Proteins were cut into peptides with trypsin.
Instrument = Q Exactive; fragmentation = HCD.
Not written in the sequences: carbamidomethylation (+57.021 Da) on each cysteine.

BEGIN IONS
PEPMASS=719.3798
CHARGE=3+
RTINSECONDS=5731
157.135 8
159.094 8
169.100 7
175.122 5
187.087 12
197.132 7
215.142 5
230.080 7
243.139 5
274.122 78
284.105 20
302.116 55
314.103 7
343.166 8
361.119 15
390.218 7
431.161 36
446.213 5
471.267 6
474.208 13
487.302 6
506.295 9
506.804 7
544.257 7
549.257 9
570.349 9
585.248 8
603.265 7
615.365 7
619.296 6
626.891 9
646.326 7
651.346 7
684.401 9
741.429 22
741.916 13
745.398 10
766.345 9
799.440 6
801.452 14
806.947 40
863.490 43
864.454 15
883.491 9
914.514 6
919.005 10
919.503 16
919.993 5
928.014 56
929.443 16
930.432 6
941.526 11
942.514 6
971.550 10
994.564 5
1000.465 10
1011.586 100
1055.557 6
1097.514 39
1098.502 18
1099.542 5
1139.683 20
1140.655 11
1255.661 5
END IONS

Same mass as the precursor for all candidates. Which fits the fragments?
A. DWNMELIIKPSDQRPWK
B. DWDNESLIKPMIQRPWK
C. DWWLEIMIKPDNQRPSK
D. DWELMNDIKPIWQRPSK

The peptide is DWELMNDIKPIWQRPSK (D).

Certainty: 99%
Peak assignments: 1011.586: y8, 274.122: a2, 928.014: y15++, 302.116: b2, 863.490: y14++, 806.947: y13++, 431.161: b3, 741.429: y12++, 284.105: b2-H2O, 1139.683: y9, 919.503: y15-NH3++, 801.452: y6, 474.208: int. LMND, 919.005: y15-H2O++, 506.295: y8++, 684.401: y11++, 570.349: y9++, 626.891: y10++, 343.166: int. NDI, 159.094: imm(W), 615.365: y5, 230.080: int. ND, 544.257: b4, 487.302: y4, 215.142: int. EL-CO, 994.564: y8-NH3, 243.139: int. EL